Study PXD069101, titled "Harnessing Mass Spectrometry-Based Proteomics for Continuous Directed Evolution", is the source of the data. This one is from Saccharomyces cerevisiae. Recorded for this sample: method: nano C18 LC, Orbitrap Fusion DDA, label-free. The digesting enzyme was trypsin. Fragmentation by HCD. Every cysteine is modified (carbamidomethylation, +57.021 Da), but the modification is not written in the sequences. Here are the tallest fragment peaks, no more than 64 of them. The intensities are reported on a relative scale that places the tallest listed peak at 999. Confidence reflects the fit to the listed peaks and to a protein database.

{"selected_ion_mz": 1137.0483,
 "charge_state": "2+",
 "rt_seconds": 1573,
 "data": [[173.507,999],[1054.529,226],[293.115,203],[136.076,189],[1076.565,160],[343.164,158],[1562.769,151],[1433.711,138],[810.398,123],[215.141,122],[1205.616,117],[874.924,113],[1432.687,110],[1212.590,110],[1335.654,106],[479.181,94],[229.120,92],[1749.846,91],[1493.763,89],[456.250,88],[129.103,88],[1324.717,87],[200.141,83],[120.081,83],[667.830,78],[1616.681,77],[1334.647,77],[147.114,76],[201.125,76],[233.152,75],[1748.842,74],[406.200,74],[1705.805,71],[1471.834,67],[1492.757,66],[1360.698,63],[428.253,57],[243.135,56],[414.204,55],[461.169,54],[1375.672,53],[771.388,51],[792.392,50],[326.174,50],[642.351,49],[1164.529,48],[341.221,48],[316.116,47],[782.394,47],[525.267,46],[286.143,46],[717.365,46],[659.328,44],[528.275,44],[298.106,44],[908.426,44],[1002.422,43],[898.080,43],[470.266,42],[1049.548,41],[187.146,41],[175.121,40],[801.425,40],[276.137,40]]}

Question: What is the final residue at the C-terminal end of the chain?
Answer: Threonine (T).

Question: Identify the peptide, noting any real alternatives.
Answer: LGLDETYKGVEEVEGEYELT
ID confidence: confident, 99%

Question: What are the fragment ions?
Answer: Y immonium at 136.08 | b10 at 1076.57 | b14 at 1562.77 | b13 at 1433.71 | b15++ at 810.40 | y2-H2O at 215.14 | b11 at 1205.62 | b16++ at 874.92 | b12 iso1 at 1335.65 | int. EGEY at 479.18 | b16 iso1 at 1749.85 | b12++ at 667.83 | b12 at 1334.65 | y2 at 233.15 | b16 at 1748.84 | int. YEL at 406.20 | b7 at 792.39 | int. EGE at 316.12 | y4 at 525.27 | int. GLD at 286.14 | b13++ at 717.37 | b12-NH3++ at 659.33 | b5 at 528.28 | int. EGE-H2O at 298.11